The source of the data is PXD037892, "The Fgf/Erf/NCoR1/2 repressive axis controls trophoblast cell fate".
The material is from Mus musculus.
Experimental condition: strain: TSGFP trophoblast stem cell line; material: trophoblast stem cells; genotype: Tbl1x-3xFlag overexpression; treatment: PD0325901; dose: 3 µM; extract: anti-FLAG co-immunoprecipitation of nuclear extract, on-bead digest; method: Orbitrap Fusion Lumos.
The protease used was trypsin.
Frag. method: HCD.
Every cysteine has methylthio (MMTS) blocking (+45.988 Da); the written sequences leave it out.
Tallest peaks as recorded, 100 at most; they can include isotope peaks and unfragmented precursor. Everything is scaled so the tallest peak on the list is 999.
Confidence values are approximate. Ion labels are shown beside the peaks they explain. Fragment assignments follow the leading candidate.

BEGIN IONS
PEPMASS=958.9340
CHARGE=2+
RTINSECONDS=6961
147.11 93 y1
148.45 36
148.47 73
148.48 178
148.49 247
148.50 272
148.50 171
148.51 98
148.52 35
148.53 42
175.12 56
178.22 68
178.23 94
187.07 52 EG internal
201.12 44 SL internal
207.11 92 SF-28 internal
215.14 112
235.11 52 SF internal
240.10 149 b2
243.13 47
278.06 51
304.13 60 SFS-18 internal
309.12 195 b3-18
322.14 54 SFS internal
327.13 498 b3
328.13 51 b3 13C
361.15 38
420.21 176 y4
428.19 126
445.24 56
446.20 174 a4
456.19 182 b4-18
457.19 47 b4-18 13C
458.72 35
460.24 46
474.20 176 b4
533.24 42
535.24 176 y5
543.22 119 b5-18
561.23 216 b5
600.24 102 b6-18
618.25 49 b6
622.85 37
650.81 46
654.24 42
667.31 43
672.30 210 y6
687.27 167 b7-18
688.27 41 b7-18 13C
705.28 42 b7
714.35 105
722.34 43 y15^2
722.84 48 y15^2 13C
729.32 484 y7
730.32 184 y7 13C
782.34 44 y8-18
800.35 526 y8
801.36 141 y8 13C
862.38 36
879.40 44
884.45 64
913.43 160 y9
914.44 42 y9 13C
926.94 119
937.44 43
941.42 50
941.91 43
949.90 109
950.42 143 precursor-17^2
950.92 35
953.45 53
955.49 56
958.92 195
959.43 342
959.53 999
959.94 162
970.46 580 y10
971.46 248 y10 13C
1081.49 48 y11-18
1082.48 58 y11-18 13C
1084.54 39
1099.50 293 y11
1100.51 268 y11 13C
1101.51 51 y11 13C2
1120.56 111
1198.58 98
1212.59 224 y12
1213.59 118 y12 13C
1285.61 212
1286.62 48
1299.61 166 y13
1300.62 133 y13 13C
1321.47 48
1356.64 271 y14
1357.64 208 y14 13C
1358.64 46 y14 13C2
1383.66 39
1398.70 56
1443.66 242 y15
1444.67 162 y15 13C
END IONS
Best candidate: (pyro)-QQSFSGSLEGLAGHDGSEK (99%)
Molecular formula: C80H121N23O32 | Calculated mass: 1915.8548 Da | Matched intensity: 61% | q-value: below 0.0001 | Taxon: Mus musculus
Probably mixed in: EICQLSNEAGIAENQPR (2+), giving y1 175.12, b2 243.13, y6 714.35, y8 884.45, y10 1084.54, y11 1198.58, y12 1285.61, y13 1398.70